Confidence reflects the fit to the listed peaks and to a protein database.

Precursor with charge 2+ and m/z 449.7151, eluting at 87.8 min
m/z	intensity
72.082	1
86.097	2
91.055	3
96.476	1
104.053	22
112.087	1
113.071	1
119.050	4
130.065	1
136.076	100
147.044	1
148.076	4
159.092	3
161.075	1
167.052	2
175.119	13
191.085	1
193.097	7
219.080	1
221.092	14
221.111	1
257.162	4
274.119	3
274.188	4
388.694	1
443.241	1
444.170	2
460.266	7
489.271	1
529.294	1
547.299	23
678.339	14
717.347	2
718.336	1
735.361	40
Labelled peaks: y1 175.119, y2 274.188, y3 460.266, y4 547.299, y5 678.339, y6 735.361, b2 221.092, y2-NH3 257.162, y3-NH3 443.241, y6-H2O 717.347, y6-NH3 718.336, a2 193.097, int MS-CO 191.085, int MS 219.080, int SW 274.119, immonium V 72.082, immonium M 104.053, immonium R-NH3 112.087, immonium Y 136.076, immonium W 159.092
Sequence: YGMSWVR - high, 99%
PTMs: none | Formula: C41H59N11O10S | Mass error: -1.2 ppm | Bonds covered: 6 of 6 | Order not fixed by the main ion series: none

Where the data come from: Species sampled: Mus musculus. Conditions of this sample: material: embryonic stem cells; genotype: Usp7 knockout; treatment: anti-USP7 immunoprecipitation; extract: USP7 immunoprecipitate. The enzyme used for digestion was trypsin. MS used: Q Exactive Plus.